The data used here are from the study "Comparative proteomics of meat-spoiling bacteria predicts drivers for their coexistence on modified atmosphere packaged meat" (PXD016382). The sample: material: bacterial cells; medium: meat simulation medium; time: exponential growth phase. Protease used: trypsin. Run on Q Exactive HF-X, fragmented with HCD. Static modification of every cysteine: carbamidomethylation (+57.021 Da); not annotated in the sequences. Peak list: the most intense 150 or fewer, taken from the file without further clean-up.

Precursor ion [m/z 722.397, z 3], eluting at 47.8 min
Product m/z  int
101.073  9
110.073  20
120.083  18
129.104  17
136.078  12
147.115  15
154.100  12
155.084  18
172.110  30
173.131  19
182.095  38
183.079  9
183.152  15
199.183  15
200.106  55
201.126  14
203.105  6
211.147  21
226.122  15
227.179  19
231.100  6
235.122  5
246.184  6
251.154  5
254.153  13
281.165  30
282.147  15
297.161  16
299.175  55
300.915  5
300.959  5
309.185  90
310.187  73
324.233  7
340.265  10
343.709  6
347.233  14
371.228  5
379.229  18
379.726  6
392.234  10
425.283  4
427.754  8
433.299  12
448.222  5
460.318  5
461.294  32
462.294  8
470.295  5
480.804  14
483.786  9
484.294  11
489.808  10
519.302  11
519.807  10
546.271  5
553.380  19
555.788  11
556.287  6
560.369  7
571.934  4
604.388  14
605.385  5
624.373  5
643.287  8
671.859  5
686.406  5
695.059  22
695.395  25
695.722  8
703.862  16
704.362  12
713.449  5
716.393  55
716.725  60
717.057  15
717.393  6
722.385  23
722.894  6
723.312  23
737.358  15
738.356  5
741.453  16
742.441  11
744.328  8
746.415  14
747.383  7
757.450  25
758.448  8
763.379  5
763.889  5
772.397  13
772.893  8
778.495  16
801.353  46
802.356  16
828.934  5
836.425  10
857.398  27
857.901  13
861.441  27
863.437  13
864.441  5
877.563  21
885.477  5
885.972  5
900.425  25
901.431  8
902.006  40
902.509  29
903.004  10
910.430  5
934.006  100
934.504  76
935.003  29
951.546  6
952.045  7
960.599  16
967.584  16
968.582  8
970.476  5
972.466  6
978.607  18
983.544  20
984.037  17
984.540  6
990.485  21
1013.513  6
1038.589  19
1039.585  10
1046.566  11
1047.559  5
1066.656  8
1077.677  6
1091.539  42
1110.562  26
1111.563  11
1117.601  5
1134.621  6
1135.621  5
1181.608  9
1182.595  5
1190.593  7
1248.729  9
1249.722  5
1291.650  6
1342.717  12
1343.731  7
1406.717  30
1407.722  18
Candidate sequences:
1. QAVPLIHPQAPLVGTGM[Oxidation]EYK [firm, 99%]
Molecular formula: C98H157N25O28S; Theoretical neutral mass: 2164.1351 Da; Backbone bonds with an ion: 14 of 19; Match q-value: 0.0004; Precursor neutral mass: 2164.169 Da
Interpreted peaks:
a1	101.07
immonium H	110.07
y1-H2O	129.10
immonium Y	136.08
y1	147.12
a2	172.11
b2-H2O	182.10
b2-NH3	183.08
internal PL-CO	183.15
internal LI-CO	199.18
b2	200.11
internal PL	211.15
internal PQ	226.12
internal LI	227.18
internal HP	235.12
internal IH	251.15
b3-H2O	281.17
b3-NH3	282.15
internal PQA	297.16
b3	299.18
internal PLI	324.23
b7-H2O(2+)	371.23
internal PLIH	461.29
internal PLIH isotope	462.29
b9-H2O(2+)	483.79
b10-H2O(2+)	519.30
b10-H2O(2+) isotope	519.81
y10(2+)	555.79
y10(2+) isotope	556.29
b6-H2O	604.39
b12-H2O(2+)	624.37
y5	643.29
y13-CH4SO(2+)	671.86
internal PLIHPQ	686.41
y13(2+)	703.86
y13(2+) isotope	704.36
parent-H2O(3+)	716.39
parent-H2O(3+) isotope	716.73
parent-H2O(3+) 2nd isotope	717.06
parent-H2O(3+) 3rd isotope	717.39
y7-CH4SO	737.36
y7-CH4SO isotope	738.36
b7-H2O	741.45
b7-NH3	742.44
y6	744.33
y14-H2O(2+)	763.38
y14-NH3(2+)	763.89
y14(2+)	772.40
y14(2+) isotope	772.89
y7	801.35
y7 isotope	802.36
y15(2+)	828.93
y8-CH4SO	836.43
y16(2+)	885.48
y16(2+) isotope	885.97
y8	900.43
y8 isotope	901.43
y17-CH4SO(2+)	902.01
y17-CH4SO(2+) isotope	902.51
y17-CH4SO(2+) 2nd isotope	903.00
y17(2+)	934.01
y17(2+) isotope	934.50
y17(2+) 2nd isotope	935.00
y18-CH4SO(2+)	951.55
y18-CH4SO(2+) isotope	952.05
y18(2+)	983.54
y9	1013.51
b10-NH3	1038.59
b10-NH3 isotope	1039.59
y10-CH4SO	1046.57
y10	1110.56
y10 isotope	1111.56
y11-CH4SO	1117.60
y11	1181.61
b12-NH3	1248.73
b12-NH3 isotope	1249.72
y12-H2O	1291.65
y13-CH4SO	1342.72
y13-CH4SO isotope	1343.73
y13	1406.72
y13 isotope	1407.72